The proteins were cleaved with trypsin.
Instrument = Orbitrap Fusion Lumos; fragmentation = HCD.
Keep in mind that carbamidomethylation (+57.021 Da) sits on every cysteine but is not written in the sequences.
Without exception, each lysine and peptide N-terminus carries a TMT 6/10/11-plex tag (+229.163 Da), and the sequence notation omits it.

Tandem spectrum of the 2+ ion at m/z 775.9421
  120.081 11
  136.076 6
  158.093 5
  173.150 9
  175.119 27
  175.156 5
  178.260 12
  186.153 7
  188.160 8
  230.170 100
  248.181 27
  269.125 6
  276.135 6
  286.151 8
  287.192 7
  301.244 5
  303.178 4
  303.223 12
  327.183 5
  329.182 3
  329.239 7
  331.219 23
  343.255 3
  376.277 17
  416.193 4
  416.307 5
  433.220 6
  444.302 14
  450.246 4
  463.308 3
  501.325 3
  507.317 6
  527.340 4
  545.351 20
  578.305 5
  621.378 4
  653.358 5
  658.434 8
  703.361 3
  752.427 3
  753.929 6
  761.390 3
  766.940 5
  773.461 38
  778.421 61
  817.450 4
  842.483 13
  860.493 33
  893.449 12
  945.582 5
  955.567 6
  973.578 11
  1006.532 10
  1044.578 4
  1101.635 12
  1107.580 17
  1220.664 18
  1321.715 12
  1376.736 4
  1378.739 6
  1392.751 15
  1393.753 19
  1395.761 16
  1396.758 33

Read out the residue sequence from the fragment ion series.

From precursor m/z 775.9421 and charge 2+, the neutral mass comes to 1549.870 Da.

y fragments, read from the C-terminus, starting with one water and one proton (19.018):
y1 175.119: +156.101 = R
y2 303.178: +128.059 = Q
y3 450.246: +147.068 = F
y4 578.305: +128.059 = Q
y6 778.421: +200.116 = tentatively L/I + S, or T + V, order unknown
y7 893.449: +115.028 = D
y8 1006.532: +113.083 = L/I
y9 1107.580: +101.048 = T
y10 1220.664: +113.084 = L/I
Between the last y ion and the whole peptide (MH+): 330.21 = T with the terminal +229.16

b ladder, starting at 1.007 for a proton, read from the N-terminus:
b1 331.219: +330.212 = T with the terminal +229.16
b2 444.302: +113.083 = L/I
b3 545.351: +101.049 = T
b4 658.434: +113.083 = L/I
b5 773.461: +115.027 = D
b6 860.493: +87.032 = S
b7 973.578: +113.085 = L/I
b8 1101.635: +128.057 = Q
Difference between MH+ less water and the last b ion: 431.23 = an unassigned stretch

So the match is TLTIDSIQFQR, and its mass works out to 1549.867 Da. Note that the steps do not separate L from I.

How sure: 99%
Peaks accounted for:
cleaved tag	230.170
y(6)	778.421
b(5)	773.461
b(6)	860.493
y(1)	175.119
b(1)	331.219
b(3)	545.351
y(10)	1220.664
y(9)	1107.580
b(2)	444.302
b(6)-H2O	842.483
b(8)	1101.635
y(7)	893.449
a(1)	303.223
b(7)	973.578
Imm-F	120.081
y(8)	1006.532
y(2)-NH3	286.151
b(4)	658.434
b(7)-H2O	955.567
internal QF	276.135
y(3)-NH3	433.220
y(1)-NH3	158.093
a(2)	416.307
parent-H2O^2	766.940
a(7)	945.582
y(4)	578.305
y(3)	450.246
y(2)	303.178
b(3)-H2O	527.340
internal SIQ	329.182
y(6)-NH3	761.390